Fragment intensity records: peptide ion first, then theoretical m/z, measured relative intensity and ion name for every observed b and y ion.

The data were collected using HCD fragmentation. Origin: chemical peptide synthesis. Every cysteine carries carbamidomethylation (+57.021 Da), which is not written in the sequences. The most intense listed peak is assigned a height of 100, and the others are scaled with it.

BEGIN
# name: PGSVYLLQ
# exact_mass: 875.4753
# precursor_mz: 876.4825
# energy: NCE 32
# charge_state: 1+
147.076|20 y1
155.081|16 b2
242.114|62 b3
260.160|35 y2
341.182|75 b4
373.245|4 y3
504.245|100 b5
536.308|6 y4
617.329|66 b6
730.413|18 b7
END

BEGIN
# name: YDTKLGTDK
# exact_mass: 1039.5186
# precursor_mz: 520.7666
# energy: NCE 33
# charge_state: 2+
147.113|45 y1
262.140|19 y2
279.098|55 b2
331.198|9 y6^2+
363.187|13 y3
380.145|5 b3
381.721|51 y7^2+
420.209|62 y4
439.235|34 y8^2+
508.240|5 b4
533.293|100 y5
621.324|13 b5
661.388|34 y6
678.346|3 b6
762.436|85 y7
779.393|2 b7
877.463|67 y8
894.420|7 b8
END

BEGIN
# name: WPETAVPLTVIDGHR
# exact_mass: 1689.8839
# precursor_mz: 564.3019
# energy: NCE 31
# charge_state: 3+
175.119|16 y1
185.103|2 y3^2+
284.139|4 b2
299.159|16 y5^2+
348.693|10 y6^2+
369.199|71 y3
413.182|5 b3
455.759|1 y8^2+
484.226|76 y4
504.285|33 y9^2+
553.819|5 y10^2+
585.267|11 b5
597.310|100 y5
684.335|87 b6
696.379|50 y6
752.910|8 y14^2+
781.388|2 b7
797.426|74 y7
894.472|13 b8
910.510|13 y8
995.520|6 b9
1007.563|54 y9
1094.588|2 b10
END

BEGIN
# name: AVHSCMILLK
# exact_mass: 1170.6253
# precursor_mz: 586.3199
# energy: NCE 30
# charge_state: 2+
147.113|23 y1
171.113|3 b2
260.197|18 y2
308.172|19 b3
373.281|7 y3
395.204|4 b4
400.183|3 b7^2+
486.365|2 y4
501.267|100 y8^2+
550.801|7 y9^2+
555.234|3 b5
617.405|3 y5
686.275|12 b6
777.436|8 y6
799.359|24 b7
864.468|38 y7
912.443|19 b8
1001.527|15 y8
1025.527|5 b9
END

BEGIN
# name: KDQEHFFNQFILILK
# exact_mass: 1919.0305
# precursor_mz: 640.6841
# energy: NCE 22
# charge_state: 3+
147.113|48 y1
244.129|11 b2
260.197|60 y2
319.648|30 b5^2+
373.281|18 y3
393.182|73 b6^2+
437.792|5 y7^2+
466.717|94 b7^2+
486.365|25 y4
494.813|14 y8^2+
501.230|9 b4
523.738|62 b8^2+
568.347|20 y9^2+
587.767|97 b9^2+
599.449|45 y5
638.289|86 b5
661.302|58 b10^2+
710.411|12 y11^2+
717.844|51 b11^2+
746.517|86 y6
774.386|73 b12^2+
785.358|25 b6
830.928|68 b13^2+
838.962|18 y13^2+
874.576|40 y7
887.470|34 b14^2+
896.475|100 y14^2+
988.619|61 y8
1135.687|28 y9
1282.756|9 y10
END

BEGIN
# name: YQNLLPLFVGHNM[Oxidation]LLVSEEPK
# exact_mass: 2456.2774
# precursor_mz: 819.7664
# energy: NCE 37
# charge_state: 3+
147.113|14 y1
244.166|100 y2
292.129|83 b2
373.208|5 y3
406.172|51 b3
519.256|11 b4
589.283|23 y5
632.340|2 b5
656.832|4 y11^2+
685.343|5 y12^2+
688.351|13 y6
734.877|2 y13^2+
801.435|8 y7
808.411|5 y14^2+
913.479|12 y16^2+
914.519|8 y8
970.021|1 y17^2+
1061.555|2 y9
1175.598|4 y10
1312.657|2 y11
1369.678|6 y12
1468.746|2 y13
END

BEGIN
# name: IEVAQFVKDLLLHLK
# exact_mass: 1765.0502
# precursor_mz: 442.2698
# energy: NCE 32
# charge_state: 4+
147.113|17 y1
199.132|2 y3^2+
243.134|45 b2
255.674|5 y4^2+
260.197|32 y2
312.216|5 y5^2+
342.202|6 b3
368.758|5 y6^2+
397.256|46 y3
475.626|8 y12^3+
490.319|31 y8^2+
508.648|2 y13^3+
510.340|56 y4
515.782|6 b9^2+
539.853|15 y9^2+
613.387|54 y10^2+
623.424|34 y5
677.416|52 y11^2+
712.935|100 y12^2+
736.508|15 y6
762.469|4 y13^2+
851.535|38 y7
915.530|4 b8
979.630|25 y8
1030.557|5 b9
1078.698|12 y9
1143.641|2 b10
1225.767|7 y10
1353.825|2 y11
END